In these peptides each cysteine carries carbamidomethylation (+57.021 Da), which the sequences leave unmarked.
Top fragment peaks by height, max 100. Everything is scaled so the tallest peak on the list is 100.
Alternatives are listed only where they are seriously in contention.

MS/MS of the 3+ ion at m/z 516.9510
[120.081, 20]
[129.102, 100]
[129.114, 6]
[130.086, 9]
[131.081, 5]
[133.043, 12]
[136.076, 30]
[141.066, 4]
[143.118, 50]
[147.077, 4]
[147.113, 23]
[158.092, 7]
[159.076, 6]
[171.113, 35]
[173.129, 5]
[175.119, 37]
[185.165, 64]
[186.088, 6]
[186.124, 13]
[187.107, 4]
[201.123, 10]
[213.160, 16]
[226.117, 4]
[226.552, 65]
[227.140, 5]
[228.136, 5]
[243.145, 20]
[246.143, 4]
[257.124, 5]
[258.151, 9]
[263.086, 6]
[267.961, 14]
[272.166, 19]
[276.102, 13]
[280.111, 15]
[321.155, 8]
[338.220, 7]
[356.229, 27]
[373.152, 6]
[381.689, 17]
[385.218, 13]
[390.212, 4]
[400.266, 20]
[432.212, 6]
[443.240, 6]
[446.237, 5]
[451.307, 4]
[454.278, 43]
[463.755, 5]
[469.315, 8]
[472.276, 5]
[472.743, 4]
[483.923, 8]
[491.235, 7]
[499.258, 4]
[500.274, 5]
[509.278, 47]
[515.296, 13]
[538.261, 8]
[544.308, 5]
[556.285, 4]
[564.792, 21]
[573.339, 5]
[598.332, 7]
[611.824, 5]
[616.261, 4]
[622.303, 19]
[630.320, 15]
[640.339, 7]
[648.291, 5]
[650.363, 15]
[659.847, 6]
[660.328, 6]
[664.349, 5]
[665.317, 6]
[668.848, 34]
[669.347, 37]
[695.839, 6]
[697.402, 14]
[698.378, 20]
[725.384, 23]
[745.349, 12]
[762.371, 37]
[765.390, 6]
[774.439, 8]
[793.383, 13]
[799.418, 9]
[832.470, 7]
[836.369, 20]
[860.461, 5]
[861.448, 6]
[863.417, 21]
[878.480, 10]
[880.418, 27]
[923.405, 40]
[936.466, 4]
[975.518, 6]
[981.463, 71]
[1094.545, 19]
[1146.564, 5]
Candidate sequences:
#1 VLGGKITSYDDKPR - 99%
Modified residues: none | Bonds covered: 12 of 13 | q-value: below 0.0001 | Taxon: Fervidobacterium pennivorans | Order not fixed by the main ion series: K12-P13
Explained peaks: 129.114 = imm R, 136.076 = imm Y, 158.092 = y1-17, 175.119 = y1, 185.165 = a2, 213.160 = b2, 228.136 = internal-LGG, 243.145 = internal-GGK, 258.151 = y4^2, 356.229 = internal-LGGK, 400.266 = y3, 491.235 = y8^2, 515.296 = y4, 611.824 = y10^2, 630.320 = y5, 640.339 = y11^2, 659.847 = y12-18^2, 660.328 = y12-17^2, 668.848 = y12^2, 669.347 = y12^2 M+1, 725.384 = y13^2, 793.383 = y6, 880.418 = y7, 981.463 = y8, 1094.545 = y9
Further peaks fit a co-eluting peptide: RLDNVVYR, 2+, precursor 517.79. Ions: 385.218 = b3, 598.332 = b5, 650.363 = y5, 697.402 = b6, 765.390 = y6, 860.461 = b7

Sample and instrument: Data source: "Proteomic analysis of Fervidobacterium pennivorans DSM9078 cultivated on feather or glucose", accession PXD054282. Biological source: Fervidobacterium pennivorans DSM 9078. Recorded for this sample: strain: DSM 9078; genome: CP003260. Cleaved with trypsin. Spectra from Orbitrap Exploris 480.